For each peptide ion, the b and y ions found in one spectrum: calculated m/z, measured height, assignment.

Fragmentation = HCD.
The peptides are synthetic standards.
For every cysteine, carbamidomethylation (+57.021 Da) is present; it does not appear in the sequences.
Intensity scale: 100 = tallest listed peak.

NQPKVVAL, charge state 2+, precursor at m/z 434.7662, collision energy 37
132.10 100 y1
203.14 48 y2
243.11 38 b2
340.16 5 b3
401.28 2 y4
468.26 4 b4
529.37 6 y5
567.32 25 b5
626.42 18 y6
666.39 7 b6

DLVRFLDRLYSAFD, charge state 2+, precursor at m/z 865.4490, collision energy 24
134.04 1 y1
229.12 4 b2
281.11 12 y2
328.19 2 b3
439.18 2 y4
484.29 6 b4
508.29 5 b8 2+
564.83 3 b9 2+
602.25 1 y5
646.36 6 b10 2+
689.88 4 b11 2+
701.86 5 y11 2+
725.40 12 b12 2+
744.44 6 b6
751.39 4 y12 2+
798.93 38 b13 2+
807.94 100 y13 2+
859.47 39 b7
871.43 36 y7
986.46 2 y8
1015.57 1 b8
1099.54 2 y9
1246.61 5 y10

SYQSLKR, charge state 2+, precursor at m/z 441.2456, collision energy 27
175.12 28 y1
251.10 18 b2
303.21 6 y2
316.20 18 y5 2+
379.16 5 b3
397.73 23 y6 2+
416.30 8 y3
466.19 1 b4
503.33 62 y4
631.39 100 y5
794.45 3 y6

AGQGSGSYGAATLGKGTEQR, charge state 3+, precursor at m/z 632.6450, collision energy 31
129.07 14 b2
175.12 3 y1
257.12 14 b3
303.18 11 y2
314.15 8 b4
359.70 1 y6 2+
388.21 4 y7 2+
401.18 3 b5
432.22 1 y3
444.75 3 y8 2+
458.20 1 b6
495.27 5 y9 2+
530.79 5 y10 2+
533.27 2 y4
566.31 5 y11 2+
590.29 19 y5
594.82 36 y12 2+
676.35 26 y13 2+
718.38 4 y6
719.87 19 y14 2+
748.38 46 y15 2+
775.41 21 y7
791.89 36 y16 2+
820.41 100 y17 2+
884.43 2 y18 2+
888.49 9 y8
912.95 3 y19 2+
989.54 10 y9
1060.57 8 y10
1131.61 2 y11
1188.63 5 y12
1351.70 1 y13

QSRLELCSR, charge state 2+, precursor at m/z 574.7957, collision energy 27
175.12 49 y1
262.15 17 y2
372.20 30 b3
422.18 33 y3
510.77 29 y8 2+
535.27 100 y4
614.33 71 b5
664.31 37 y5
727.41 14 b6
777.39 38 y6
887.44 19 b7
974.47 28 b8